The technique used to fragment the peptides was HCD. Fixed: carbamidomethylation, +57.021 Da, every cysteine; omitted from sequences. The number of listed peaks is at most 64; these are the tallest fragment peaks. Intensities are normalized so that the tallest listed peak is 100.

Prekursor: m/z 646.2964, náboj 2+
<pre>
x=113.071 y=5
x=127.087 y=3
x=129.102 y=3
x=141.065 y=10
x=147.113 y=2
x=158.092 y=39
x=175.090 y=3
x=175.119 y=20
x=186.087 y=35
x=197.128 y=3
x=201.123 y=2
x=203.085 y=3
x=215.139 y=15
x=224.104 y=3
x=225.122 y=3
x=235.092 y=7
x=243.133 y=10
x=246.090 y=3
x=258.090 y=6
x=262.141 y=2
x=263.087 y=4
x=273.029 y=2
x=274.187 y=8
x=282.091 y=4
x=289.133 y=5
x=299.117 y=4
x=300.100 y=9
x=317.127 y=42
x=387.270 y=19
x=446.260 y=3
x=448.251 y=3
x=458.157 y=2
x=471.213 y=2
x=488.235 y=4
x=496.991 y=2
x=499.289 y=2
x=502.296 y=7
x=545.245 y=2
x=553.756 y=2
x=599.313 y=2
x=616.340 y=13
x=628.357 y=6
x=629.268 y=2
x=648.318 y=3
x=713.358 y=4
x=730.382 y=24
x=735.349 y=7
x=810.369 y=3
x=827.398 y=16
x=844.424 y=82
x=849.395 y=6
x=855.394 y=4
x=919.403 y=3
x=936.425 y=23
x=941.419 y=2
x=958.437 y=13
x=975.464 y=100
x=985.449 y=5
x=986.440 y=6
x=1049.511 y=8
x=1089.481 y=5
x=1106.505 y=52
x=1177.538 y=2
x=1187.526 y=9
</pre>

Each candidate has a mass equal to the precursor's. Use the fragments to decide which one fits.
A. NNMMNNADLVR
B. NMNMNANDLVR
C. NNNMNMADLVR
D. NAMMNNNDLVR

(D)

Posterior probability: 99%
Explained peaks: y8 at 975.464, y7 at 844.424, y9 at 1106.505, b3 at 317.127, a2 at 158.092, b2 at 186.087, y6 at 730.382, y1 at 175.119, y3 at 387.270, y7-NH3 at 827.398, y8-NH3 at 958.437, y5 at 616.340, b3-NH3 at 300.100, y2 at 274.187, y4 at 502.296, int(MM-CO) at 235.092, y9-NH3 at 1089.481, a3 at 289.133, b3-H2O at 299.117, int(MM) at 263.087, y6-NH3 at 713.358, y8^2 at 488.235, int(AM) at 203.085, int(AM-CO) at 175.090, int(MN) at 246.090, y5-NH3 at 599.313, y9^2 at 553.756, y9-NH3^2 at 545.245, y10 at 1177.538